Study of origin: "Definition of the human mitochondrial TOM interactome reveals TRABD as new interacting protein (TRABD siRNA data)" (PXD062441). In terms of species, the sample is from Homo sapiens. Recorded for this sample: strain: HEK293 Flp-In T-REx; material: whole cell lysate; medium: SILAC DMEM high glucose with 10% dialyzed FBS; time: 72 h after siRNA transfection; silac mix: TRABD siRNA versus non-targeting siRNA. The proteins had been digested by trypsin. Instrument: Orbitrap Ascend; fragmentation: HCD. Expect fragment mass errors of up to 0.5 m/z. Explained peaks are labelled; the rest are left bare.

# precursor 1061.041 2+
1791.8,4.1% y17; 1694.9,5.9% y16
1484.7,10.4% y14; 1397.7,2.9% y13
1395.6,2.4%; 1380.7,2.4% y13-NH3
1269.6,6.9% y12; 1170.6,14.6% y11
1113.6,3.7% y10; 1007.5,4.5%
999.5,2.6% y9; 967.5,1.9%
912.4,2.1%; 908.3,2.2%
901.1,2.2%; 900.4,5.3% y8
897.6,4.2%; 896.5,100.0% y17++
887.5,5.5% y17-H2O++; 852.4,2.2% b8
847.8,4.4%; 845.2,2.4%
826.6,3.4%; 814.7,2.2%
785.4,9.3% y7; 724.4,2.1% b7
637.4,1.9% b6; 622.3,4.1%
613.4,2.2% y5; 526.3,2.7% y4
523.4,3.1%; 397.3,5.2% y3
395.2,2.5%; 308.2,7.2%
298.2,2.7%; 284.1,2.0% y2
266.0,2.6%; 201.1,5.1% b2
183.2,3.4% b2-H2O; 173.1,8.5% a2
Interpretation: TVEPPISQVGNVDTASELEK(+8.01)
Confidence in the match: very strong
Next best: n/a
Mods: a heavy SILAC label on K20
Calculated monoisotopic mass: 2120.0728 Da
Intensity explained: 80%
Cleavages seen: 15 of 19
Source protein: SR-related and CTD-associated factor 4 (SCAF4, O95104)
Protein's organism: Homo sapiens
Measured neutral mass: 2120.067 Da